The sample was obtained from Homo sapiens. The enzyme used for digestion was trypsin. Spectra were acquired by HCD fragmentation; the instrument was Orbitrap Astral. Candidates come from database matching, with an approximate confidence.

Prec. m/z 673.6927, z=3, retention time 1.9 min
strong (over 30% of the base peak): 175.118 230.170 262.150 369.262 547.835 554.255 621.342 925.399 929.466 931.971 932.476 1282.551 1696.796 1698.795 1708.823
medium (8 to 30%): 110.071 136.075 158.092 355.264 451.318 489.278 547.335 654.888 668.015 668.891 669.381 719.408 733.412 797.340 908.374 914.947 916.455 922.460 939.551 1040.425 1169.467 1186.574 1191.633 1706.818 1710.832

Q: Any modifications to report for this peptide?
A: The answer is yes: a TMTpro tag on the N-terminus and a TMTpro tag on K1.

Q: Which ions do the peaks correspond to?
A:
y1	175.118
y2	262.150
y4	554.255
y6	797.340
y7	925.399
y8	1040.425
y9	1169.467
y10	1282.551
b1++	369.262
b4++	547.835
b6++	668.891
b7++	733.412
y1-NH3	158.092
y7-NH3	908.374
parent-NH3+++	668.015
imm Y	136.075

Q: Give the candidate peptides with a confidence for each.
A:
1. [TMTpro]-K[TMTpro]LEDQNEYESR	99%